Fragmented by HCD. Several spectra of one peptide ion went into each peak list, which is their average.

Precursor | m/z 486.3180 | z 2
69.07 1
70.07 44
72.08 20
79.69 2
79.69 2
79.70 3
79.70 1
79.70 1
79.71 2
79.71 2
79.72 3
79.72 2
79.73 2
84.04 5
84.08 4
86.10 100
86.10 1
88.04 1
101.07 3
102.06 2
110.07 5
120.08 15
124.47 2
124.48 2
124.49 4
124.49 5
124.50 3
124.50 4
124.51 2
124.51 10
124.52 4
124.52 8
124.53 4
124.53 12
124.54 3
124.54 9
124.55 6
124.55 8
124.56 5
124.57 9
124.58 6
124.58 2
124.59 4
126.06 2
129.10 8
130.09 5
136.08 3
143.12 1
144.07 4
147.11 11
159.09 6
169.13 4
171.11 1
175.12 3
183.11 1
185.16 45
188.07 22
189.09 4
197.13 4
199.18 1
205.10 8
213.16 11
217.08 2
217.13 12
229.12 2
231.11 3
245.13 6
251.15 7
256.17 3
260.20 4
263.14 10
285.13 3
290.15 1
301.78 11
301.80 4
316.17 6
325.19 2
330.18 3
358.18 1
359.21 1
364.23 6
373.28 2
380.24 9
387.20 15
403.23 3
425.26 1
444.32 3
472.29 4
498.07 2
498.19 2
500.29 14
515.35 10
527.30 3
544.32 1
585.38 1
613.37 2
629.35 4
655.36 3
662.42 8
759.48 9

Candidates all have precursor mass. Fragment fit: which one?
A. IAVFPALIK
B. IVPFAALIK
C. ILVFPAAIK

Candidate B. A count of matched b and y ions gives 4 for A, 9 for B and 2 for C.

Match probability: 0.99
Peaks accounted for:
ion	m/z
y1	147.11
y2	260.20
y3	373.28
y4	444.32
y5	515.35
y6	662.42
y7	759.48
y7++	380.24
b2	213.16
y1-H2O	129.10
y1-NH3	130.09
a2	185.16
int. VP-CO	169.13
int. VP	197.13
int. PF-CO	217.13
int. PF	245.13
int. AAL	256.17
int. FAA	290.15
int. PFA	316.17
int. PFAA	387.20
int. FAAL	403.23
int. PFAAL	500.29
int. PFAALI	613.37
immonium P	70.07
immonium V	72.08
immonium K-NH3	84.08
immonium L/I	86.10
immonium F	120.08